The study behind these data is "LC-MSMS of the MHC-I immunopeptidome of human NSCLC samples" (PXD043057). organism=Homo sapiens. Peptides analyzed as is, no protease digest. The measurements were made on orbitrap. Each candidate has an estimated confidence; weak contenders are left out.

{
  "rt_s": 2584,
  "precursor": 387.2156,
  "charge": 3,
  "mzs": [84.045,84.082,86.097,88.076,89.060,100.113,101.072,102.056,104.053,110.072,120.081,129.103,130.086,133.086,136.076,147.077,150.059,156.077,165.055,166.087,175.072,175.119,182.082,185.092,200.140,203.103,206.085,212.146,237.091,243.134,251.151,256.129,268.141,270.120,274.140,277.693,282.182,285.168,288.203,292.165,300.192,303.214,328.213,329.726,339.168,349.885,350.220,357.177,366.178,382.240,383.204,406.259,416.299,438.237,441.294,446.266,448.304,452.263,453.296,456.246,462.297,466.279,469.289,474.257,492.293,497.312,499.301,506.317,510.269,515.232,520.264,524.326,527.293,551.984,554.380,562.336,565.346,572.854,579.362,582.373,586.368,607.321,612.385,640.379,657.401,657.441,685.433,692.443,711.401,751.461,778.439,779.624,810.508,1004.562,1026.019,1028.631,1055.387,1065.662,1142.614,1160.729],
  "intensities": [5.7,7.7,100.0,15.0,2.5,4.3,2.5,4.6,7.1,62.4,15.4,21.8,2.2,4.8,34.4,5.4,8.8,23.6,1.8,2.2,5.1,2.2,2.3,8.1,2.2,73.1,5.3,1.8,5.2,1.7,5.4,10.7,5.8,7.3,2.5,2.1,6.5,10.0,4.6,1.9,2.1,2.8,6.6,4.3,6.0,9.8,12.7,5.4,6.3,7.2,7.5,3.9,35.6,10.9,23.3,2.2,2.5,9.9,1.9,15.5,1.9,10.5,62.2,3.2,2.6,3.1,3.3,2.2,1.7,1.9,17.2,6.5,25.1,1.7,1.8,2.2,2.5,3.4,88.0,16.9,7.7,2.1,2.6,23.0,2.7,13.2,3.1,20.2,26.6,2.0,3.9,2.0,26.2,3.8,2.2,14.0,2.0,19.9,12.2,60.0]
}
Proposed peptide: QRIELHLNH (0.99)
Molecular formula: C50H82N18O14 | Theoretical neutral mass: 1158.6258 Da | Precursor mass error: -0.7 ppm | Share of listed intensity explained: 27% | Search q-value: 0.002 | Species: Homo sapiens | Residues the ladder does not order: Q1-R2, I3-E4
Assigned peaks:
m/z 156.08: y1
m/z 270.12: y2
m/z 383.20: y3
m/z 520.26: y4
m/z 438.24: y7^2
m/z 285.17: b2
m/z 527.29: b4
m/z 640.38: b5
m/z 1004.56: b8
m/z 366.18: y3-NH3
m/z 268.14: b2-NH3
m/z 510.27: b4-NH3
m/z 101.07: a1
m/z 499.30: a4
m/z 612.39: a5
m/z 84.05: imm E-H2O
m/z 86.10: imm L/I
m/z 102.06: imm E
m/z 110.07: imm H
Probably mixed in: QRAILYKRL, charge 3, m/z 387.58; its peaks: y2 288.20, y3 416.30, b4 469.29, y4 579.36, b5 582.37, y5 692.44